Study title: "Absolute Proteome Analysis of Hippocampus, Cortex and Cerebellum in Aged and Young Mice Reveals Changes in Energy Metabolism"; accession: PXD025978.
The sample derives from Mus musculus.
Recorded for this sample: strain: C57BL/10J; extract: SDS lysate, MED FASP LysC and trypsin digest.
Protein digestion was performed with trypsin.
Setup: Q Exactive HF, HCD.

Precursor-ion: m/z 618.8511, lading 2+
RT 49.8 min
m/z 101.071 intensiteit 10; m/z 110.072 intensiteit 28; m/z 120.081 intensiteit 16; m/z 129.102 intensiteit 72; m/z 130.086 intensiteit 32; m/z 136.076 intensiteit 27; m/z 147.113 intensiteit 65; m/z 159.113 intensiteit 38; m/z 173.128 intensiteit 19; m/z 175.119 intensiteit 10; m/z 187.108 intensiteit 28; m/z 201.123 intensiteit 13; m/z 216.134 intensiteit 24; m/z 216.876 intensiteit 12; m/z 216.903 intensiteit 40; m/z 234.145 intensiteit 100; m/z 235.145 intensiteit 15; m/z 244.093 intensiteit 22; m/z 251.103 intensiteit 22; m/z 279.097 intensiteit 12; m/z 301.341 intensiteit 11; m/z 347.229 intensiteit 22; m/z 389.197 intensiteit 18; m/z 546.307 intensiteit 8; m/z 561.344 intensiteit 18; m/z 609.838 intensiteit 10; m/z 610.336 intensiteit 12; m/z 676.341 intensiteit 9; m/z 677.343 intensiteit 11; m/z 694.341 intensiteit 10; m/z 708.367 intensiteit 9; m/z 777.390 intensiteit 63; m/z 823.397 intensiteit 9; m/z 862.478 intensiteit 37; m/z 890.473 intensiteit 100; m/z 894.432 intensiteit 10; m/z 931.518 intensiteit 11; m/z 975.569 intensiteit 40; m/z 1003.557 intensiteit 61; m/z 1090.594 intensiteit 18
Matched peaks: 101.071 (imm Q), 129.102 (y(1)-H2O), 130.086 (y(1)-NH3), 136.076 (imm Y), 147.113 (y(1)), 173.128 (internal IS-CO), 201.123 (internal IS), 216.134 (y(2)-H2O), 234.145 (y(2)), 251.103 (a(2)), 279.097 (b(2)), 347.229 (y(3)), 389.197 (b(6)++), 610.336 (prec-NH3++), 777.390 (b(6)), 862.478 (a(7)), 890.473 (b(7)), 1003.557 (b(8)), 1090.594 (b(9))
Suggested sequence: DYIRTQIISK
Conf.: 0.99
PTMs: none
Formula: C55H93N15O17
Calculated monoisotopic mass: 1235.6874 Da
Bond coverage: 5 of 9
Residues the ladder does not order: D1-Y2, I3-Q6